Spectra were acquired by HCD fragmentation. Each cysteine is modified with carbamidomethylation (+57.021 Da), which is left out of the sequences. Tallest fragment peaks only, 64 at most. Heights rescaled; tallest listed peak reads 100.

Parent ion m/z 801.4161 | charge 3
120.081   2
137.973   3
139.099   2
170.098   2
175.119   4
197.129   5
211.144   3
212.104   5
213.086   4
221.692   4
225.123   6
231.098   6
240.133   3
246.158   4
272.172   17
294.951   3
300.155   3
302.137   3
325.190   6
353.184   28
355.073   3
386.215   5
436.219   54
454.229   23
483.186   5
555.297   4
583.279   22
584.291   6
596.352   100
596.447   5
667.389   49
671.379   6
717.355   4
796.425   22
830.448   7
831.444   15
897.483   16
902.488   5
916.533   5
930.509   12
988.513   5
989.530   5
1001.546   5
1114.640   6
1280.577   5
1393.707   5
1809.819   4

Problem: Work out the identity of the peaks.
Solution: 596.35 y5, 436.22 b4-H2O, 667.39 y6, 353.18 b3, 454.23 b4, 796.43 y7, 272.17 y2, 897.48 y8, 231.10 internal-TE, 225.12 b2, 325.19 a3, 197.13 a2, 483.19 internal-SEEH, 212.10 internal-NP, 386.22 y3, 175.12 y1, 213.09 internal-TE-H2O, 302.14 internal-TEA, 211.14 internal-PL, 120.08 Imm-F

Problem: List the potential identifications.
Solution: (-17.03)-QLQTFSEEHPVLLTEAPLNPR - very high